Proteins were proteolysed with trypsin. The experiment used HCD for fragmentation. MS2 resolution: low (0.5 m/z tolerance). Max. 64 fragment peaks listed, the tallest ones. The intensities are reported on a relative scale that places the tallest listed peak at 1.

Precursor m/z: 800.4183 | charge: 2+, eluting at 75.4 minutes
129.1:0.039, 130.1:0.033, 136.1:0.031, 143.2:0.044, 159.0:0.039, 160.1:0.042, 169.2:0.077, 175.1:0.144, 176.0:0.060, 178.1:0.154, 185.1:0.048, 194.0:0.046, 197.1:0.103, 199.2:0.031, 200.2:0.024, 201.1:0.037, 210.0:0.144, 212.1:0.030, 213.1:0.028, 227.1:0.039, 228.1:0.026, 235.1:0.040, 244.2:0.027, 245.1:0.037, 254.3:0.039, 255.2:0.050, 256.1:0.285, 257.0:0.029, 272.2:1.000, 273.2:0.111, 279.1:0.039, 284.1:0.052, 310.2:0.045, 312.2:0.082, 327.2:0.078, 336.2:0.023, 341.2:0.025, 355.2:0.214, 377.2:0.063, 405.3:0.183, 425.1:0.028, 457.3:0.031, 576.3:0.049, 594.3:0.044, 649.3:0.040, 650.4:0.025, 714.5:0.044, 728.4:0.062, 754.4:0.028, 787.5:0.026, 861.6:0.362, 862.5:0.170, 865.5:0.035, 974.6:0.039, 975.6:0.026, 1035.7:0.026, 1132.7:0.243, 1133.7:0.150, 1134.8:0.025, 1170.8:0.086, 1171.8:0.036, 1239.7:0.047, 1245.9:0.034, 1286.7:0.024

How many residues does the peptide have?
A total of 14 residues.

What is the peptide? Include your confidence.
1. (+43.01)-DPVIPGIHPFPDPR 90%

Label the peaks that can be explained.
175.1  y1
272.2  y2
728.4  y6
865.5  y7
1035.7  y9
1132.7  y10
159.0  b1
256.1  b2
355.2  b3
254.3  y2-H2O
255.2  y2-NH3
327.2  a3
594.3  a6
1133.7  y10 13C